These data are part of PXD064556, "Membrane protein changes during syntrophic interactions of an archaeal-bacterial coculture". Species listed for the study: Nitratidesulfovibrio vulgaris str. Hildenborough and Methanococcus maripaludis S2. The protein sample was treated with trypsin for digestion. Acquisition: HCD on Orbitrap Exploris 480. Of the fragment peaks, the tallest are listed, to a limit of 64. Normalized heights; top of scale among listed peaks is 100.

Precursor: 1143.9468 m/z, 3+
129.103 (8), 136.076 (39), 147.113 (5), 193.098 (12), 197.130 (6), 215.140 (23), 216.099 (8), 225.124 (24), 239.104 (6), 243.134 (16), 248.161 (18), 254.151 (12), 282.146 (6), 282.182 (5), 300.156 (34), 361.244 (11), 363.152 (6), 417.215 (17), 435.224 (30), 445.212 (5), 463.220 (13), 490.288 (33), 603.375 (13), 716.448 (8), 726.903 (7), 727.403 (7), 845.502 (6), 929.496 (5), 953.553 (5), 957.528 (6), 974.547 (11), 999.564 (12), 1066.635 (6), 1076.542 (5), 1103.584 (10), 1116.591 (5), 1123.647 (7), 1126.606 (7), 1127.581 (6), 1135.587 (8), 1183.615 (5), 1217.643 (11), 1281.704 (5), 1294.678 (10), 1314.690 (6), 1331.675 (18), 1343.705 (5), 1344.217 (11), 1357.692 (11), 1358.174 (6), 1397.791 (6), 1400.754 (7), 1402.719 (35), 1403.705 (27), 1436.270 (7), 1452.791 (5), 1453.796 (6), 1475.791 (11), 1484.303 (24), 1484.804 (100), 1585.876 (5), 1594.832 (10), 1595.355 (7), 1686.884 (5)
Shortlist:
1) ELGYPAIVRPAFTLGGTGGGIANNEEELIEITK (probable)
Calculated mass: 3428.7828 Da
Precursor error: +10.4 ppm
Share of listed intensity explained: 62%
Bonds covered: 20 of 32
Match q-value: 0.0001
Species: Methanococcus maripaludis
Neutral mass: 3428.819 Da
Stretches of unproven order: E1-L2, P5-I7, V8-R9, P10-G15, G16-T17, G20-I21
Labelled peaks: 129.103 -> y1-H2O; 136.076 -> Y immonium; 147.113 -> y1; 215.140 -> a2; 216.099 -> internal-GGT; 225.124 -> b2-H2O; 243.134 -> b2; 248.161 -> y2; 282.146 -> b3-H2O; 282.182 -> internal-PAI; 300.156 -> b3; 361.244 -> y3; 417.215 -> internal-PAFT; 435.224 -> a4; 445.212 -> b4-H2O; 463.220 -> b4; 490.288 -> y4; 603.375 -> y5; 716.448 -> y6; 845.502 -> y7; 929.496 -> b19++; 957.528 -> y8-NH3; 974.547 -> y8; 999.564 -> b9; 1103.584 -> y9; 1217.643 -> y10; 1331.675 -> y11; 1343.705 -> y26++; 1344.217 -> y26++ iso1; 1357.692 -> b27++; 1402.719 -> y12; 1475.791 -> y29-NH3++; 1484.303 -> y29++; 1585.876 -> b15; 1686.884 -> y16